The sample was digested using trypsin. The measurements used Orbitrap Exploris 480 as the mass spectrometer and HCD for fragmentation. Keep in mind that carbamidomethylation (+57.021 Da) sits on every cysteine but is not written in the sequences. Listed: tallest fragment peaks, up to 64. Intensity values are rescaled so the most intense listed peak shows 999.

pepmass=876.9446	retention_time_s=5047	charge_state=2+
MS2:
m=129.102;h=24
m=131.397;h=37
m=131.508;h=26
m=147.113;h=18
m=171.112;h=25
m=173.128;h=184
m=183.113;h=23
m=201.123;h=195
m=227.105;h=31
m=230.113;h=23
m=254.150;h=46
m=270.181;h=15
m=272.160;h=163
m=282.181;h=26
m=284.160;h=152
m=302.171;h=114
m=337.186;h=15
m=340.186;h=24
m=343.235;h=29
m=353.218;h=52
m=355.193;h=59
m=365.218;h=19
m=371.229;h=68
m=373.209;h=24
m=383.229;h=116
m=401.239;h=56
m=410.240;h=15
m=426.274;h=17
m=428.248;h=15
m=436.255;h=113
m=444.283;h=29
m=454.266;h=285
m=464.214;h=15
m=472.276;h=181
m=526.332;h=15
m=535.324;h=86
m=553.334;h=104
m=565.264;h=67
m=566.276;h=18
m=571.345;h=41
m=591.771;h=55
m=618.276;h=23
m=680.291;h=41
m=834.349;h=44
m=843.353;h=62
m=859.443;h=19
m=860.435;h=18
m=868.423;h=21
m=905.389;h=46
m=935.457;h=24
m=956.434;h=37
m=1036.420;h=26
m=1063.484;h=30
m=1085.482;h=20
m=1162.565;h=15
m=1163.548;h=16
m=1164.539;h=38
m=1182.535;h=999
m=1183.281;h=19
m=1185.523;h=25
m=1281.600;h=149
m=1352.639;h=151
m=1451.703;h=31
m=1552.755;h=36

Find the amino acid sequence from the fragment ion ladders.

Precursor neutral mass is 1751.875 Da (m/z 876.9446, charge state 2+).

From the C-terminus, the y series, with water plus one proton (19.018) as its origin:
y1 147.113: +128.095 = K
y 464.214: +317.101 = a gap consistent with M + W
y 565.264: +101.050 = T
y 680.291: +115.027 = D
y 843.353: +163.062 = Y
y 956.434: +113.081 = L/I
y 1085.482: +129.048 = E
y 1182.535: +97.053 = P
y 1281.600: +99.065 = V
y 1352.639: +71.039 = A
y 1451.703: +99.064 = V
y 1552.755: +101.052 = T
End of the y ladder to MH+: 200.13 = a gap consistent with L/I + S, or T + V

b series, read from the N-terminus, starting from a proton (1.007):
b2 201.123: +200.116 = a gap consistent with L/I + S, or T + V
b3 302.171: +101.048 = T
b4 401.239: +99.068 = V
b5 472.276: +71.037 = A
b6 571.345: +99.069 = V

So far the sequence reads <gap 200.116>TVAVPELYDT<gap 317.101>K, with masses in place of the unread parts. L is written for L/I.

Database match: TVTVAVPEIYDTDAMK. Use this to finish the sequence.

200.116 Da is TV, whose residues add up to 200.116.
317.101 Da is DAM, whose residues add up to 317.105.
Calculated mass 1751.865 Da; observed 1751.875 Da.

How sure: 0.90
Explained peaks:
m/z 147.113: y1 +K
m/z 464.214: y4 +DAM
m/z 565.264: y5 +T
m/z 680.291: y6 +D
m/z 843.353: y7 +Y
m/z 956.434: y8 +I
m/z 1085.482: y9 +E
m/z 1182.535: y10 +P
m/z 591.771: y10²⁺
m/z 1281.600: y11 +V
m/z 1352.639: y12 +A
m/z 1451.703: y13 +V
m/z 1552.755: y14 +T
m/z 201.123: b2 +TV
m/z 302.171: b3 +T
m/z 401.239: b4 +V
m/z 472.276: b5 +A
m/z 571.345: b6 +V
m/z 129.102: y1-H2O
m/z 183.113: b2-H2O
m/z 284.160: b3-H2O
m/z 383.229: b4-H2O
m/z 454.266: b5-H2O
m/z 553.334: b6-H2O
m/z 173.128: a2
m/z 444.283: a5
m/z 868.423: prec-NH3²⁺
m/z 171.112: internal-VA
m/z 254.150: internal-TVA-H2O
m/z 270.181: internal-VAV
m/z 272.160: internal-TVA
m/z 340.186: internal-PEI
m/z 371.229: internal-VTVA
m/z 618.276: internal-PEIYD